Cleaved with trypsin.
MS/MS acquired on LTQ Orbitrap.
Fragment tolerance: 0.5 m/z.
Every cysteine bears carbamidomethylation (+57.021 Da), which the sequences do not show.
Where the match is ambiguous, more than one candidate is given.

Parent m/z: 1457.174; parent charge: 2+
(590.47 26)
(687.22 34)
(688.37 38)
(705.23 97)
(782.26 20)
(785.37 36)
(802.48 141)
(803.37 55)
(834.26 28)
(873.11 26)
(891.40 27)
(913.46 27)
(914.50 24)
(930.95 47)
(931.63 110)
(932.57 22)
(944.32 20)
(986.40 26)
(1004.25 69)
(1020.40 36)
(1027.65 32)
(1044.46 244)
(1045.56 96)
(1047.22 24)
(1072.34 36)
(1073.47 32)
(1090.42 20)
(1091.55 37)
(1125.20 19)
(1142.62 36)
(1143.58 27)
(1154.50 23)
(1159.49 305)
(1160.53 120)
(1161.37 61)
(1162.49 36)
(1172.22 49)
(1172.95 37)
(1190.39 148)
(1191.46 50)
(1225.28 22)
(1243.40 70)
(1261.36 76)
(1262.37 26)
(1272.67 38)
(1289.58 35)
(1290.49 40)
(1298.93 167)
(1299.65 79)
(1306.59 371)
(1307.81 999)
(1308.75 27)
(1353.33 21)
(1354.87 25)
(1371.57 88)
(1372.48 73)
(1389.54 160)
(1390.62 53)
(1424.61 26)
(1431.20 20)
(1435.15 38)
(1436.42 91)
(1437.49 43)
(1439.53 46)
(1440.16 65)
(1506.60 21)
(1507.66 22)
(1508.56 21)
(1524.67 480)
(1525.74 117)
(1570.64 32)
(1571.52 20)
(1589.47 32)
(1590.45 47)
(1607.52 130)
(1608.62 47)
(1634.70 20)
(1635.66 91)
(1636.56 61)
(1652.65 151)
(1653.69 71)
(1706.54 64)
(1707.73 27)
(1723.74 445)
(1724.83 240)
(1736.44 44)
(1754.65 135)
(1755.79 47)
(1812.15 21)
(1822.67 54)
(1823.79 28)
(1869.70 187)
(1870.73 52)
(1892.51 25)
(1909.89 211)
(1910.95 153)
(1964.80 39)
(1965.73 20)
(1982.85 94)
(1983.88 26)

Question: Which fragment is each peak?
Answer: y6+ = 688.37, y7+ +N = 802.48, y9+ +LE = 1044.46, y10+ +D = 1159.49, y11+ +F = 1306.59, y13+ +AF = 1524.67, y14+ +Q = 1652.65, y15+ +A = 1723.74, y17+ +SV = 1909.89, y23++ = 1307.81, b11+ = 1190.39, b13+ +AQ = 1389.54, b15+ +AF = 1607.52, b16+ +F = 1754.65, b17+ +D = 1869.70, b18+ +L = 1982.85, y7-NH3+ = 785.37, y8-H2O+ = 913.46, y11-NH3+ = 1289.58, y13-H2O+ = 1506.60, y13-NH3+ = 1507.66, y14-H2O+ = 1634.70, y14-NH3+ = 1635.66, b9-H2O+ = 986.40, b12-H2O+ = 1243.40, b13-H2O+ = 1371.57, b18-H2O+ = 1964.80, y7+ iso1 = 803.37, y9+ iso1 = 1045.56, y10+ iso1 = 1160.53, b11+ iso1 = 1191.46, b13+ iso1 = 1390.62, y13-NH3+ iso1 = 1508.56, y13+ iso1 = 1525.74, b15+ iso1 = 1608.62, y14-NH3+ iso1 = 1636.56, y14+ iso1 = 1653.69, y15+ iso1 = 1724.83, b16+ iso1 = 1755.79, b17+ iso1 = 1870.73, y17+ iso1 = 1910.95, b18+ iso1 = 1983.88

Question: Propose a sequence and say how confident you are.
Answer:
- GLEPSEFEDSVAQAFFDLENGNQELK (99%)

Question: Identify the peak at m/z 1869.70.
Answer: m/z 1869.70 = b17+; the first 17 residues (GLEPSEFEDSVAQAFFD), charge 1+.

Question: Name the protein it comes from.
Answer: 40S ribosomal protein S7 (LOC_Os03g18570, Q10MS5), residues 13 to 38; it is shared, with other genes numbering 2.

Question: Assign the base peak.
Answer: m/z: 1307.81 | Ion: y23++ | Description: the last 23 residues (PSEFEDSVAQAFFDLENGNQELK), charge 2+